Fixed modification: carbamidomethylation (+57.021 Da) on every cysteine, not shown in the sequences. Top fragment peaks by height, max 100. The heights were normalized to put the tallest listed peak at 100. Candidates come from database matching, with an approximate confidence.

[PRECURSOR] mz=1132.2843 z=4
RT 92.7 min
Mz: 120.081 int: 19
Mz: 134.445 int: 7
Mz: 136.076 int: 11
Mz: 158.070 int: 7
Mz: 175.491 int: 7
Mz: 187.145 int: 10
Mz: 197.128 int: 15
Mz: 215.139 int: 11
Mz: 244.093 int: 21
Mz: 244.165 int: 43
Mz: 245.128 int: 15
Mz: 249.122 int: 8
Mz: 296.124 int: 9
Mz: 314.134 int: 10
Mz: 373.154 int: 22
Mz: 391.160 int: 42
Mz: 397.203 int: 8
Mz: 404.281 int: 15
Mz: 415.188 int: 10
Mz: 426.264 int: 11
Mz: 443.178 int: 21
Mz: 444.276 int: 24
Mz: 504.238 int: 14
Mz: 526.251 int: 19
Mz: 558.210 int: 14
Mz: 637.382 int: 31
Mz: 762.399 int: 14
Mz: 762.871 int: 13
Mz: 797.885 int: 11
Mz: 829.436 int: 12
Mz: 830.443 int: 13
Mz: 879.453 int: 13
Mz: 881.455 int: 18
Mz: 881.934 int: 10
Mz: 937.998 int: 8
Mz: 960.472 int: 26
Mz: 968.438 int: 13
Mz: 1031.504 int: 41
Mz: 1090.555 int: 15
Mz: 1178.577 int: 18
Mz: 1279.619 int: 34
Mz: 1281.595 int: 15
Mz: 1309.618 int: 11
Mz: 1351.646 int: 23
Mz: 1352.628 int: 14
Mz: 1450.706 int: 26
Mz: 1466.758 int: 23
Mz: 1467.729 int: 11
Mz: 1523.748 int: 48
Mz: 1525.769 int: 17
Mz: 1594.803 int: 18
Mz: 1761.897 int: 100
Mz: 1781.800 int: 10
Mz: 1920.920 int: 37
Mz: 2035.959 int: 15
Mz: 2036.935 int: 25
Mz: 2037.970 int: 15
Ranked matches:
1. ITVEEALAHPYLEQYYDPTDEPVAEEPFTFAMELDDLPK (90%)
Elemental formula: C207H301N43O69S | Calculated mass: 4525.1087 Da | Cleavages seen: 14 of 38 | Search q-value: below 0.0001 | Protein: Mitogen-activated protein kinase 3 (MAPK3, P27361) | Precursor neutral mass: 4525.108 Da
Fragment matches: 1523.75 is y13 | 244.17 is y2 | 1031.50 is y9 | 1920.92 is b16 | 1279.62 is y11 | 960.47 is y8 | 1466.76 is b13 | 443.18 is int. PTDE | 120.08 is imm. F | 526.25 is int. PVAEE | 1594.80 is b14 | 1178.58 is y10 | 197.13 is b2-H2O | 2035.96 is b17 | 879.45 is b15^2+ | 829.44 is y7 | 136.08 is imm. Y | 215.14 is b2 | 187.15 is a2 | 314.13 is int. DPT | 1781.80 is y15 | 296.12 is int. DPT-H2O
Probable second peptide in the scan: ENFIPTIVNFSAEEISDAIR [z=2] - 244.09 is b2 | 391.16 is b3 | 1351.65 is y12 | 1450.71 is y13 | 1761.90 is y16

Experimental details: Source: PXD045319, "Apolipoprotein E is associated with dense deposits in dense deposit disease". The sample under study is from Homo sapiens. The sample: material: laser-microdissected glomeruli (FFPE kidney biopsy). Digest: trypsin.